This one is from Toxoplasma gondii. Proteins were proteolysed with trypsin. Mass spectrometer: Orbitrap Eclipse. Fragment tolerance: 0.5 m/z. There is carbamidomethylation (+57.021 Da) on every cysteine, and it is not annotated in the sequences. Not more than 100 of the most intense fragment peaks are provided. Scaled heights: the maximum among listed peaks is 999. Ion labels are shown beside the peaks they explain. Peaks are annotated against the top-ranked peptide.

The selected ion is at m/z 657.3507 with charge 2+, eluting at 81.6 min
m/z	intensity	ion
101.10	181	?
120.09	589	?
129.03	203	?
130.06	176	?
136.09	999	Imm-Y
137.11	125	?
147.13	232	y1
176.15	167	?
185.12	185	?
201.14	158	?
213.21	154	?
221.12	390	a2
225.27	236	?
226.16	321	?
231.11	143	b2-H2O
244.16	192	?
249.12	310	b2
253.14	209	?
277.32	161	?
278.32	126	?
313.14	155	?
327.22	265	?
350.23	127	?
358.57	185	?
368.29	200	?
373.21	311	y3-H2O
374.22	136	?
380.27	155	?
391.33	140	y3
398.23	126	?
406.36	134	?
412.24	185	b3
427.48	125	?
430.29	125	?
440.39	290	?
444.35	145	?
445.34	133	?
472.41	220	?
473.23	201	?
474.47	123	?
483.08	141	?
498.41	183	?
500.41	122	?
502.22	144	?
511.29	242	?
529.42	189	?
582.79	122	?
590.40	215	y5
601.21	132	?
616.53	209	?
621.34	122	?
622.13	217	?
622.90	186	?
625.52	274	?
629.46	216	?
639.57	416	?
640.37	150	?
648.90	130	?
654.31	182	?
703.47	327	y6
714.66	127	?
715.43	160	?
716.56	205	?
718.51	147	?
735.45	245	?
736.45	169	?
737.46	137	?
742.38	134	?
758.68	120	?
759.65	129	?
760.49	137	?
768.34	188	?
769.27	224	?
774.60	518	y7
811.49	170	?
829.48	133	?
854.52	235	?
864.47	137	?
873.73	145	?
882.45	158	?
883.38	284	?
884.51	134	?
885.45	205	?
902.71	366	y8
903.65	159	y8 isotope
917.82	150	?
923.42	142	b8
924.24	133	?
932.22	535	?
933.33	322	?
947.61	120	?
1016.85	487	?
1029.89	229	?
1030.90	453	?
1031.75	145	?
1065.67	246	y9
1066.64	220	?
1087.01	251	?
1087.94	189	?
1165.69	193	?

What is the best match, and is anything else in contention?
FTYQALAQLMK 99%

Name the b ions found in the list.
b2, b3 and b8.